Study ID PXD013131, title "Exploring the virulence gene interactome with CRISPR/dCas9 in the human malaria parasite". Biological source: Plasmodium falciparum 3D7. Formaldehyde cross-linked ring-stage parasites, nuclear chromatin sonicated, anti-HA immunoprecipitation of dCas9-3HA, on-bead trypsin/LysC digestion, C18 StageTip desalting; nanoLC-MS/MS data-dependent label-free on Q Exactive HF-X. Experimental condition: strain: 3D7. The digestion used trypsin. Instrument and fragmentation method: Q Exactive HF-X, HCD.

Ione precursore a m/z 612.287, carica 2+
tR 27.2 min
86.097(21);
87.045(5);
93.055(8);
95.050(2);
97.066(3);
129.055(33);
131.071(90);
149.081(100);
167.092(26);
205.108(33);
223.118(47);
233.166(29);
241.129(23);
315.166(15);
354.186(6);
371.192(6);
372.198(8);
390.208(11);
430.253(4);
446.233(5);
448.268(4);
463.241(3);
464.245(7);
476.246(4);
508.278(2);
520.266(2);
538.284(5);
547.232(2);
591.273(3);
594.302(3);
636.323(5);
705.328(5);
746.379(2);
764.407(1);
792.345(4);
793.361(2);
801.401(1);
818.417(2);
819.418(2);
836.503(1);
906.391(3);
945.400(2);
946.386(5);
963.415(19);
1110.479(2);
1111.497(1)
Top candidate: LFGNSNDNNTK (prob. 99%)
Chemical formula: C50H78N16O20 | Backbone bonds with an ion: 6 of 10 | Species: Plasmodium falciparum
Ion assignments:
476.246,y4+
591.273,y5+
792.345,y7+
906.391,y8+
963.415,y9+
1110.479,y10+
945.400,y9-H2O+
946.386,y9-NH3+
547.232,y10-NH3++
233.166,a2+
86.097,Imm-L/I